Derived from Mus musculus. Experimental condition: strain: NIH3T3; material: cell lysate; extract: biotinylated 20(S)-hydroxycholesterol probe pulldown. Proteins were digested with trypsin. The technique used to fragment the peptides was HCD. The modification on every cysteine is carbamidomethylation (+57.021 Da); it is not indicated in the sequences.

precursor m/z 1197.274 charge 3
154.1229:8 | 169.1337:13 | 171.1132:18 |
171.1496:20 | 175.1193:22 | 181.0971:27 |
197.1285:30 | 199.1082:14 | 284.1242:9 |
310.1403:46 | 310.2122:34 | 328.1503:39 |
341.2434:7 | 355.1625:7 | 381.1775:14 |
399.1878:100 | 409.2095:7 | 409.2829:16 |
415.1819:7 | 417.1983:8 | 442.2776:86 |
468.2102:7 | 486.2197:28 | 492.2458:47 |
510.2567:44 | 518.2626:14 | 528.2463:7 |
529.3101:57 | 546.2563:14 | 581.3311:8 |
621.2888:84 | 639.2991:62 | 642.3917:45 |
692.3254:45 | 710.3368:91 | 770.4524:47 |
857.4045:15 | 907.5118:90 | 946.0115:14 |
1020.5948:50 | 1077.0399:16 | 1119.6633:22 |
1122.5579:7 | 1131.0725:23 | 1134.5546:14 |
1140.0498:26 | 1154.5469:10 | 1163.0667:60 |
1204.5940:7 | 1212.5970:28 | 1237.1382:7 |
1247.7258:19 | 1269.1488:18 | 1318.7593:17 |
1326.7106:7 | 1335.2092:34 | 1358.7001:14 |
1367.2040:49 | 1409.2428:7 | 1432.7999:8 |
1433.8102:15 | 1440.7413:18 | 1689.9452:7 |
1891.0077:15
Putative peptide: [Gln->pyro-Glu]-QLSPTEAFPVLVGDM[Oxidation]DNSGSLNAQVIHQLSPGLR
Posterior probability: 0.99
Lower-ranked matches: none in contention
Chemical formula: C156H249N43O52S
Explained intensity: 88%
Bond coverage: 24 of 33
Protein: Mitochondrial import receptor subunit TOM40 homolog (Tomm40, Q9QYA2)
Location: 140-173
Organism: Mus musculus
Neutral mass: 3588.800 Da
Stretches of unproven order: Q1-L2, S3-P4, P9-V10, M15-D16, N17-S18, G19-L21, P31-L33
Matched peaks:
y1 175.1193
y4 442.2776
y5 529.3101
y6 642.3917
y7 770.4524
y8 907.5118
y9 1020.5948
y10 1119.6633
y11 1247.7258
y12 1318.7593
y13 1432.7999
y16 1689.9452
y18 1891.0077
y18²⁺ 946.0115
y20²⁺ 1077.0399
y21²⁺ 1134.5546
y22²⁺ 1163.0667
y23²⁺ 1212.5970
y24²⁺ 1269.1488
y26²⁺ 1367.2040
y27²⁺ 1440.7413
y32³⁺ 1122.5579
b4 409.2095
b5 510.2567
b6 639.2991
b7 710.3368
b8 857.4045
y22-CH4SO²⁺ 1131.0725
y22-NH3²⁺ 1154.5469
y24-CH4SO²⁺ 1237.1382
y26-CH4SO²⁺ 1335.2092
y26-NH3²⁺ 1358.7001
b5-H2O 492.2458
b6-H2O 621.2888
b7-H2O 692.3254
a2 197.1285
int GL 171.1132
int PT-H2O 181.0971
int PT 199.1082
int PTE-H2O 310.1403
int PVL 310.2122
int PTE 328.1503
int PTEA 399.1878
int PVLV 409.2829
int SPTE 415.1819
int PTEAF 546.2563
int PVLVGD 581.3311